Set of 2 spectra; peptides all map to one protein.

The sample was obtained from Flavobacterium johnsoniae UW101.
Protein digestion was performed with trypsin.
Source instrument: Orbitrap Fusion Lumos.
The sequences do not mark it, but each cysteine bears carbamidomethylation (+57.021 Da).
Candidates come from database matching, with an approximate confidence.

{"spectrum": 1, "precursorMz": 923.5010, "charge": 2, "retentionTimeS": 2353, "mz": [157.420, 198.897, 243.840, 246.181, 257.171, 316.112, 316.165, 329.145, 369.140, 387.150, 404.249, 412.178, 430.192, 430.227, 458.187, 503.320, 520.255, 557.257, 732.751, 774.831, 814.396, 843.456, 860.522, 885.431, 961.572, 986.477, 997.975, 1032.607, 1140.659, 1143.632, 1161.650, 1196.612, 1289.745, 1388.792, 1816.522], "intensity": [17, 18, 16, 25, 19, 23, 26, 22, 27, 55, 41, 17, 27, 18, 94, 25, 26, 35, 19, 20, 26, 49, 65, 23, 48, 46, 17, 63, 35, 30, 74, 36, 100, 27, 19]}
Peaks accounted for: 246.181 (y2), 404.249 (y4), 503.320 (y5), 860.522 (y8), 961.572 (y9), 1032.607 (y10), 1161.650 (y11), 1289.745 (y12), 387.150 (b4), 458.187 (b5), 557.257 (b6), 814.396 (b8), 885.431 (b9), 986.477 (b10), 1196.612 (b12), 1143.632 (y11-H2O), 843.456 (y16-H2O^2), 369.140 (b4-H2O), 430.192 (a5), 316.112 (internal AED), 430.227 (internal KEAT)
Suggested sequence: AAEDAVKEATPIFVSAVK
Match confidence: 99%

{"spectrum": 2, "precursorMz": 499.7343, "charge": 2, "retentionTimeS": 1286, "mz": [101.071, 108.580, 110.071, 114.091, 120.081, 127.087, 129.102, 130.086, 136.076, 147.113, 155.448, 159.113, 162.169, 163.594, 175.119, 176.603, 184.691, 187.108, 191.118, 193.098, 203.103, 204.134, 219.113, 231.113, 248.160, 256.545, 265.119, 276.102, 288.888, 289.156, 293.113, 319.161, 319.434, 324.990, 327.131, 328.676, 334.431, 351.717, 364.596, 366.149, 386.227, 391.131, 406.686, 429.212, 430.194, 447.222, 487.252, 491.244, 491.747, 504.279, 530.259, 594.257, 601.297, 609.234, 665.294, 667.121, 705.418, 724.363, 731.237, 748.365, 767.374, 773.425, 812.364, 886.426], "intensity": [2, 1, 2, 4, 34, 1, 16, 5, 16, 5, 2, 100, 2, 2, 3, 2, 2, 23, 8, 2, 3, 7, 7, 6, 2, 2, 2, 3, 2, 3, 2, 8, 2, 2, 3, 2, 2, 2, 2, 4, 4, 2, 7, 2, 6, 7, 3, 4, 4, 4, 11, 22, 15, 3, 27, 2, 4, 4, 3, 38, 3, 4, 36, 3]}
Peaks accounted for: 147.113 (y1), 204.134 (y2), 319.161 (y3), 447.222 (y4), 594.257 (y5), 665.294 (y6), 812.364 (y7), 406.686 (y7^2), 187.108 (b2), 129.102 (y1-H2O), 130.086 (y1-NH3), 429.212 (y4-H2O), 430.194 (y4-NH3), 530.259 (y5-CH4SO), 601.297 (y6-CH4SO), 748.365 (y7-CH4SO), 159.113 (a2), 191.118 (internal FA-CO), 219.113 (internal FA), 276.102 (internal M[Oxidation]Q), 366.149 (internal FAM[Oxidation]), 391.131 (internal M[Oxidation]QD), 101.071 (imm. Q), 120.081 (imm. F)
Suggested sequence: SVFAM[Oxidation]QDGK
Match confidence: 99%

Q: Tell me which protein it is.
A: Hypothetical lipoprotein (Fjoh_2327, A5FHG9).

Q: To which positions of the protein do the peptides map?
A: AAEDAVKEATPIFVSAVK (106-123), SVFAMQDGK (231-239).

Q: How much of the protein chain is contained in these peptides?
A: Coverage by residue: 27 of 239 (11%).